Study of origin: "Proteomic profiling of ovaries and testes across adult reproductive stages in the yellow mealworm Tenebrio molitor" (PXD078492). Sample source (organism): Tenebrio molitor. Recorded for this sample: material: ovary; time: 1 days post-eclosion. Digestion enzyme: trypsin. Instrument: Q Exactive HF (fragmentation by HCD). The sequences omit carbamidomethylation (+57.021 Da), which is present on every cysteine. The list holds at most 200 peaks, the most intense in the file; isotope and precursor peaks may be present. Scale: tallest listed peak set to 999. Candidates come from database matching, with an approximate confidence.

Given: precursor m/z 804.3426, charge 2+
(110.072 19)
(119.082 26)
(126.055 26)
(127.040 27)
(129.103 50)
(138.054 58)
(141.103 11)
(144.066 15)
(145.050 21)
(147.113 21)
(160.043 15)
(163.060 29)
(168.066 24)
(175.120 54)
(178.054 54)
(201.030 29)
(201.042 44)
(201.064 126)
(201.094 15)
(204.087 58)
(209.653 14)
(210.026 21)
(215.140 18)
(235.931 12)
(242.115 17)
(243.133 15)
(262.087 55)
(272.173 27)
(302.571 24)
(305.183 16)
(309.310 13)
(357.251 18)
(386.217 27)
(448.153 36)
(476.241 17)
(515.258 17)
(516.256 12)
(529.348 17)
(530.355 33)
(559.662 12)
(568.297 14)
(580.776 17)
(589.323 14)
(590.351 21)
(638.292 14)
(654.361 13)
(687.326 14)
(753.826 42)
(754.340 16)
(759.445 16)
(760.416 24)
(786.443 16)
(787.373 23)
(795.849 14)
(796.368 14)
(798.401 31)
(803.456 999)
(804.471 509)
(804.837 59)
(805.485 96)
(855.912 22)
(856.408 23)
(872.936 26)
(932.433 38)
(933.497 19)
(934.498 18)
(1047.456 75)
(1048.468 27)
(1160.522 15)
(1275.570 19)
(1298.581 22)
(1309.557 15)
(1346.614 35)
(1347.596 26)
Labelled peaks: 175.12 = y1, 272.17 = y2, 386.22 = y3, 515.26 = y4, 932.43 = y7, 1047.46 = y8, 580.78 = y9^2, 1275.57 = y10, 638.29 = y10^2, 1346.61 = y11, 753.83 = y12^2, 262.09 = b2, 448.15 = b4, 516.26 = y4 isotope, 1048.47 = y8 isotope
Rank 1: TCADIDECKENPR [99%]
Theoretical neutral mass: 1606.6716 Da | Precursor mass error: -0.6 ppm | Explained intensity: 14% | Bonds covered: 10 of 12 | From protein: Fibrillin-2 (GEV33_003318, A0A8J6LHX6) | Protein positions: 1176-1188 | Taxon: Tenebrio molitor